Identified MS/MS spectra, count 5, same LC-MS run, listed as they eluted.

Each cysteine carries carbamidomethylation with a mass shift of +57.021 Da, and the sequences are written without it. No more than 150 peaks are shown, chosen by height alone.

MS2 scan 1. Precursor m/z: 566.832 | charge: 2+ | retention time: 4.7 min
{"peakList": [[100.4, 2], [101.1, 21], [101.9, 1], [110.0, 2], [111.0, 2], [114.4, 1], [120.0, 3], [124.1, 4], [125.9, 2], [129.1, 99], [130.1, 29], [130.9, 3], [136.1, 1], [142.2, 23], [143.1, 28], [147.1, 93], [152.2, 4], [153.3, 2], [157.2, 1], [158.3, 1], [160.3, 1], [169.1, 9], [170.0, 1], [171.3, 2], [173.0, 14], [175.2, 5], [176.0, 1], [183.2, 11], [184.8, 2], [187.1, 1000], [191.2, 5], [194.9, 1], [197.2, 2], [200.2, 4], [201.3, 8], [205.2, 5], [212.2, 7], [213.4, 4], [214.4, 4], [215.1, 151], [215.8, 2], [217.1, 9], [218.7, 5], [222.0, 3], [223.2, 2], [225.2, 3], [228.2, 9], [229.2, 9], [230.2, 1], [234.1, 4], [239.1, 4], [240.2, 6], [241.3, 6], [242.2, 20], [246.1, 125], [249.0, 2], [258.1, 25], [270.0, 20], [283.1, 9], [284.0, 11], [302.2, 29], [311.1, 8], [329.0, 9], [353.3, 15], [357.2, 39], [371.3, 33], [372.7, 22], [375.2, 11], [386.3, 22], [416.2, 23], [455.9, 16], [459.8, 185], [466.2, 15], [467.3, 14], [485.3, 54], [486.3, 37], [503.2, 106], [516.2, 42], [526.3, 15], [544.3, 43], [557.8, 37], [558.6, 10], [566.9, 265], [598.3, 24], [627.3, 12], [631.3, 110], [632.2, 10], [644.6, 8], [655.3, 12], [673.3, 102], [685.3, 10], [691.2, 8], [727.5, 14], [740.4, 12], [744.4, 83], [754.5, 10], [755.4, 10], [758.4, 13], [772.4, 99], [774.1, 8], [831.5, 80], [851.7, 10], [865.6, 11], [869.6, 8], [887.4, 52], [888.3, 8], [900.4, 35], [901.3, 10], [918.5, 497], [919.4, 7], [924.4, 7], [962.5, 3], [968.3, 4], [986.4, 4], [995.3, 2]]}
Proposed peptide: TISSLKQEVK (confident, 99%)
Chemical formula: C49H89N13O17
Interpreted peaks: 129.1 -> y1-H2O; 147.1 -> y1; 187.1 -> a2; 215.1 -> b2; 246.1 -> y2; 302.2 -> b3; 357.2 -> y3-H2O; 372.7 -> y6(2+); 416.2 -> y7(2+); 459.8 -> y8(2+); 503.2 -> y4; 516.2 -> y9(2+); 557.8 -> parent-H2O(2+); 631.3 -> y5; 632.2 -> y5 iso1; 744.4 -> y6; 831.5 -> y7; 887.4 -> b8; 888.3 -> b8 iso1; 900.4 -> y8-H2O; 901.3 -> y8-H2O iso1; 918.5 -> y8; 919.4 -> y8 iso1

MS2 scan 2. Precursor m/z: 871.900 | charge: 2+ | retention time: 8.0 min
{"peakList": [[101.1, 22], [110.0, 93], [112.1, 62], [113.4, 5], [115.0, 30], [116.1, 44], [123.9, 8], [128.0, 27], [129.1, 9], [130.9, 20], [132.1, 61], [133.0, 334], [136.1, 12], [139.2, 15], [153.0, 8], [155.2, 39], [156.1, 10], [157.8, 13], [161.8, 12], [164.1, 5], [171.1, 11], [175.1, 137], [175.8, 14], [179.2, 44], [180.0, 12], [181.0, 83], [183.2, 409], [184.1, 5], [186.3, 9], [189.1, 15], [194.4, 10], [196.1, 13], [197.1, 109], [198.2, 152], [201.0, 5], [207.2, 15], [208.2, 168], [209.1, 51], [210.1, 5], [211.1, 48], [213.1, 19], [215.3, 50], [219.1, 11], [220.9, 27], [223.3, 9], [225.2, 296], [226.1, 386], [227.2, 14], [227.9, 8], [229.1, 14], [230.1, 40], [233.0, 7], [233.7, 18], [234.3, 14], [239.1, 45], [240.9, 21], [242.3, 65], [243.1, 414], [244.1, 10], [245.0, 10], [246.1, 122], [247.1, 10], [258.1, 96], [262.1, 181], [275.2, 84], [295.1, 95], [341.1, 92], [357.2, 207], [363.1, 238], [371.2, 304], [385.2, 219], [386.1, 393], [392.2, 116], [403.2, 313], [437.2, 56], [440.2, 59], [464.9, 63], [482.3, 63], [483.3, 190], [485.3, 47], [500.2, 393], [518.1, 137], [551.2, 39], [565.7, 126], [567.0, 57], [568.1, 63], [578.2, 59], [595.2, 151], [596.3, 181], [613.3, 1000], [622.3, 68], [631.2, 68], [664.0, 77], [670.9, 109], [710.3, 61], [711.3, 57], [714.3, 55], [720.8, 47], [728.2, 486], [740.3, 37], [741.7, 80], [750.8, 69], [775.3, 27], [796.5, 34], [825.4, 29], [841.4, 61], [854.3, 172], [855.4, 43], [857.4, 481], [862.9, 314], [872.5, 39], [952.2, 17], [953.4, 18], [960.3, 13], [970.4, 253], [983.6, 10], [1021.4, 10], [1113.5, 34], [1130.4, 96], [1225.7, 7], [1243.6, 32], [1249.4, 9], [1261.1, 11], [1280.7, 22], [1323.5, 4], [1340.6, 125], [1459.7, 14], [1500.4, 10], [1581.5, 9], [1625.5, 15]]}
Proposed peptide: QNCPICLEDIHTSR (confident, 99%)
Chemical formula: C70H115N23O25S2
Interpreted peaks: 101.1 -> a1; 110.0 -> immonium H; 175.1 -> y1; 225.2 -> b2-H2O; 226.1 -> b2-NH3; 243.1 -> b2; 262.1 -> y2; 363.1 -> y3; 385.2 -> b3-H2O; 386.1 -> b3-NH3; 403.2 -> b3; 483.3 -> y4-NH3 or b4-NH3; 500.2 -> y4 or b4; 565.7 -> y9(2+); 595.2 -> b5-H2O; 596.3 -> b5-NH3 or y5-NH3; 613.3 -> b5 or y5; 622.3 -> y10(2+); 670.9 -> y11(2+); 710.3 -> y6-H2O; 728.2 -> y6; 750.8 -> y12(2+); 857.4 -> y7; 862.9 -> parent-H2O(2+); 970.4 -> y8; 1130.4 -> b9 or y9; 1340.6 -> y11

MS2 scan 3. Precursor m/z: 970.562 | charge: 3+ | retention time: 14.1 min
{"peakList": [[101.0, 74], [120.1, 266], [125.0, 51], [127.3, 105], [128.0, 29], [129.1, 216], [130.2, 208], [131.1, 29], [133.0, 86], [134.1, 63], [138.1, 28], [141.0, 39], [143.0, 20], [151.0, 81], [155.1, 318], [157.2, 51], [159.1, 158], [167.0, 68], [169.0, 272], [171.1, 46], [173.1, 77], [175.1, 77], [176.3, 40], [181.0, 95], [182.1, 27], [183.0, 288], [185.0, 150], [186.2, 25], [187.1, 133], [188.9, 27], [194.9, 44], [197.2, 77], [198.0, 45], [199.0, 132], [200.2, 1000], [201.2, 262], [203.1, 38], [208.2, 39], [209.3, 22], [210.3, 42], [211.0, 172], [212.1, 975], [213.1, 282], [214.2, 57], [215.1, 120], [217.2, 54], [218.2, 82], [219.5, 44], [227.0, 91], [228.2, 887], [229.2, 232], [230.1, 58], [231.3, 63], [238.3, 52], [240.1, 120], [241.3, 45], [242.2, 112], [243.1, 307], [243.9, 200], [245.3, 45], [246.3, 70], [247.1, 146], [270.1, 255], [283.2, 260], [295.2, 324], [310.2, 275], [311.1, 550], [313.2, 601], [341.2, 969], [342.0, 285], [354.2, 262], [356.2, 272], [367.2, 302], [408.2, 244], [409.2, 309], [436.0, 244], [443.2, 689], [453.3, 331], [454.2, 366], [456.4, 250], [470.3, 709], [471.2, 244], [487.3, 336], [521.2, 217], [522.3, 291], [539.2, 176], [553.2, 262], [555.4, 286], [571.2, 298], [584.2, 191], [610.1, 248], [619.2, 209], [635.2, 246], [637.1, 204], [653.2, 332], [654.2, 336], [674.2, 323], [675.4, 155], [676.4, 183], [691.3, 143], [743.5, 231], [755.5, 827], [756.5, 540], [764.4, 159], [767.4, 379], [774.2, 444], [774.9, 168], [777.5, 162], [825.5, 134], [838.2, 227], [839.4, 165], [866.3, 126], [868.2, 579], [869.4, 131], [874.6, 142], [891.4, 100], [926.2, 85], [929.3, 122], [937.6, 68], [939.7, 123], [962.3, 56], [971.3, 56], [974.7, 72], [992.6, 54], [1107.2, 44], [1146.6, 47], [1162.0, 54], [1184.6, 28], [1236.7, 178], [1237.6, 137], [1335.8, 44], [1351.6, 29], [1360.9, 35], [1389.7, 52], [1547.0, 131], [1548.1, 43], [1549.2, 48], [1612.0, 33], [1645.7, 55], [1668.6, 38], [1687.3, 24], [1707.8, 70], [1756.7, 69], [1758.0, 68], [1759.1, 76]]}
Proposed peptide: NLLEISGPETVPLPNVPSIALPSKPAKK (probable, 85%); or another sequence or form (unlikely, 15%)
Chemical formula: C133H225N33O39
Interpreted peaks: 129.1 -> y1-H2O; 138.1 -> y2(2+); 200.2 -> a2; 211.0 -> b2-NH3; 228.2 -> b2; 313.2 -> a3; 341.2 -> b3; 443.2 -> y4; 453.3 -> b4-NH3; 470.3 -> b4; 471.2 -> b4 iso1; 571.2 -> y5; 653.2 -> y19(3+) or b6-NH3; 755.5 -> y7; 774.2 -> y15(2+); 939.7 -> y9; 1236.7 -> y12; 1237.6 -> y12 iso1; 1335.8 -> y13; 1547.0 -> y15; 1548.1 -> y15 iso1

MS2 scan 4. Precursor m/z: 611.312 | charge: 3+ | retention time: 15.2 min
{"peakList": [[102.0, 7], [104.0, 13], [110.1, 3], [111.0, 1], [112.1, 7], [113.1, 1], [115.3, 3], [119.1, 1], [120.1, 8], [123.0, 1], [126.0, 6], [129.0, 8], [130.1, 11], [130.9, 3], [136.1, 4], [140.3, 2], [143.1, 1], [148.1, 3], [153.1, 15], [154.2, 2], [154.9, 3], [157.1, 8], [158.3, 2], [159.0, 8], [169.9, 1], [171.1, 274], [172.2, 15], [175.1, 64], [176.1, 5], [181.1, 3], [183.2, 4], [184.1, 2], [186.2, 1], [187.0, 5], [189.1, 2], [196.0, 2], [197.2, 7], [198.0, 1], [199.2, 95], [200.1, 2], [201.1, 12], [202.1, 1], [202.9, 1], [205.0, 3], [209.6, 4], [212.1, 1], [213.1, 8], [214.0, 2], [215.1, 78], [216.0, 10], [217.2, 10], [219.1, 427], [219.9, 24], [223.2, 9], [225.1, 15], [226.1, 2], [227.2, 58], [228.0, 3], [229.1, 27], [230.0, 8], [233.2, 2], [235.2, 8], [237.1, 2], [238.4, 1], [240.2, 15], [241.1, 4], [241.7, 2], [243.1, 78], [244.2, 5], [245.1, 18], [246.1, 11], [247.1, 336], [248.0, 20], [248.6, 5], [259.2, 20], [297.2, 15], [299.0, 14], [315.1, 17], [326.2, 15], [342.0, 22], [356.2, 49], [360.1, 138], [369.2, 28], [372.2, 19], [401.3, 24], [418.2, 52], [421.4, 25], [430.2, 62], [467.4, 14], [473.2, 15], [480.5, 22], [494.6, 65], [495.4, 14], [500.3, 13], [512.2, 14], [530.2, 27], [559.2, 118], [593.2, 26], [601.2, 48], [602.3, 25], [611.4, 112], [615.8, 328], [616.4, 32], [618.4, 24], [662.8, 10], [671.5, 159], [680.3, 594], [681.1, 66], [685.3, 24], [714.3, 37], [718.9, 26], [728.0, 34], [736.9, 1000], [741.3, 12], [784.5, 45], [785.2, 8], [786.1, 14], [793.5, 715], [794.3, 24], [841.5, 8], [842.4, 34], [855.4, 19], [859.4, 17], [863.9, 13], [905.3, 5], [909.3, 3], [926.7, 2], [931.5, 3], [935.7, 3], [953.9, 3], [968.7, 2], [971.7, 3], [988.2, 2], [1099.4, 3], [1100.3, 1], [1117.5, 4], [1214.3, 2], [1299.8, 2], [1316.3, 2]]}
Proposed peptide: DMLLELEEQLAESRR (confident, 99%)
Chemical formula: C76H130N22O28S
Interpreted peaks: 175.1 -> y1; 219.1 -> a2; 229.1 -> b2-H2O; 247.1 -> b2; 342.0 -> b3-H2O; 360.1 -> b3; 401.3 -> y3-NH3; 418.2 -> y3; 430.2 -> y7(2+); 494.6 -> y8(2+); 530.2 -> y4-NH3; 559.2 -> y9(2+); 601.2 -> y5-NH3; 615.8 -> y10(2+); 618.4 -> y5; 671.5 -> y11-H2O(2+); 680.3 -> y11(2+); 714.3 -> y6-NH3; 728.0 -> y12-H2O(2+); 736.9 -> y12(2+); 784.5 -> y13-H2O(2+); 793.5 -> y13(2+); 842.4 -> y7-NH3

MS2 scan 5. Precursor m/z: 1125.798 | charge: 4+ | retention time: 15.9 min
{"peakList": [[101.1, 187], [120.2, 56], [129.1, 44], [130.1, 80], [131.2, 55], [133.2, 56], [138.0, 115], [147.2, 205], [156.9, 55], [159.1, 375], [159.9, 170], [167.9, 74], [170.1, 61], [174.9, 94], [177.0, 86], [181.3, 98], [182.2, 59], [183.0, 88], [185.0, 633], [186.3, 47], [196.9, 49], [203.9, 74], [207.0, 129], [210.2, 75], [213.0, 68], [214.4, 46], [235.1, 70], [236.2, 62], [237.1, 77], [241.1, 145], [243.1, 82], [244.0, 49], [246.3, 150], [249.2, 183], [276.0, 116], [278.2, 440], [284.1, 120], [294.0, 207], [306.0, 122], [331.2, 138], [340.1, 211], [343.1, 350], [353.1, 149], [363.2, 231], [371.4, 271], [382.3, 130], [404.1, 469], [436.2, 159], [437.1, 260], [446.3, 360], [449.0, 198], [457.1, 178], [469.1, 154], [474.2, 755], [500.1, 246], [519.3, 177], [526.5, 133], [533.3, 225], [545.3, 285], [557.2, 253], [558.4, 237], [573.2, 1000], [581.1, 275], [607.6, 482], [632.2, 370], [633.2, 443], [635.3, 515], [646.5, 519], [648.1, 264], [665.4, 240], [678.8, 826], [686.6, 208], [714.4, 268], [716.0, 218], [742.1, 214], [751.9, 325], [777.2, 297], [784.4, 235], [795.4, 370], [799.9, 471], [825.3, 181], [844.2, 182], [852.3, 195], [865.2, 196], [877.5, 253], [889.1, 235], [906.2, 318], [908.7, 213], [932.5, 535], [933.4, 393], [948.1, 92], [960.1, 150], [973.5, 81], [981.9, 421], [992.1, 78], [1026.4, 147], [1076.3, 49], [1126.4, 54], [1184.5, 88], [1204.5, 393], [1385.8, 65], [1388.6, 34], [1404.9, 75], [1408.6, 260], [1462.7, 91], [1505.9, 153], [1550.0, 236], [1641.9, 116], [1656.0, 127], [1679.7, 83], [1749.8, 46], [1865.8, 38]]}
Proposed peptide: YICPHAPVRPVTLNMNVAM[+15.9949]PSWFDIIGLSPDSQEDESGIK (probable, 85%); or another sequence or form (unlikely, 15%)
Chemical formula: C199H307N51O62S3
Interpreted peaks: 120.2 -> immonium F; 129.1 -> y1-H2O; 130.1 -> y1-NH3; 147.2 -> y1; 159.1 -> immonium W; 243.1 -> y2-NH3; 249.2 -> a2; 404.1 -> y4; 437.1 -> b3; 533.3 -> y5; 648.1 -> y6; 742.1 -> b6; 777.2 -> y7; 932.5 -> b16(2+); 981.9 -> b17(2+); 1076.3 -> b9-H2O; 1204.5 -> y11; 1749.8 -> b15

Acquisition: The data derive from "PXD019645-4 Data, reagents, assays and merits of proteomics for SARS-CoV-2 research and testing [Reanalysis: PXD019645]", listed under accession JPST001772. Proteins were proteolysed with trypsin. The measurements were made on Orbitrap Fusion Lumos. Expect fragment mass errors of up to 0.5 m/z.